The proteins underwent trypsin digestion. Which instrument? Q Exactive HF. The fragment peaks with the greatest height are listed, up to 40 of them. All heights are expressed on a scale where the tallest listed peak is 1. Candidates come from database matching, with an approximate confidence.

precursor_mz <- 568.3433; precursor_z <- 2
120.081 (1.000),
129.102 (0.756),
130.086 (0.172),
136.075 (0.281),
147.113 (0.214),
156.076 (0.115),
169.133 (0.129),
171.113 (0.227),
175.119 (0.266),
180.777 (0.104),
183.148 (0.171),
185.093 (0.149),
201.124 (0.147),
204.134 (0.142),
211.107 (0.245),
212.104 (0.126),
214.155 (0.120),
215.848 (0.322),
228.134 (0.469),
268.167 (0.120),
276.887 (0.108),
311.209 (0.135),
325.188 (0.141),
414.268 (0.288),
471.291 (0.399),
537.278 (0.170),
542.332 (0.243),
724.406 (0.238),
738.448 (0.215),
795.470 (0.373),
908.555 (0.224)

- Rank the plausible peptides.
    VQLGPVAGPLGK: 99%

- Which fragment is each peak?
  129.10 [y1-H2O+], 228.13 [b2+], 471.29 [y5+], 795.47 [y9+], 414.27 [y4+], 211.11 [b2-NH3+], 542.33 [y6+], 908.56 [y10+], 738.45 [y8+], 147.11 [y1+], 130.09 [y1-NH3+], 204.13 [y2+], 325.19 [int. GPVA], 268.17 [int. LGP]

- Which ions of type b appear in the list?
  b2.

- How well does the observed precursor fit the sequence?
  The error is -3.6 ppm, given a calculated m/z of 568.3453.

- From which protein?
  Probable beta-glucosidase L (bglL, Q4WGT3, Aspergillus fumigatus), residues 124 to 135 (shared; other genes: 7).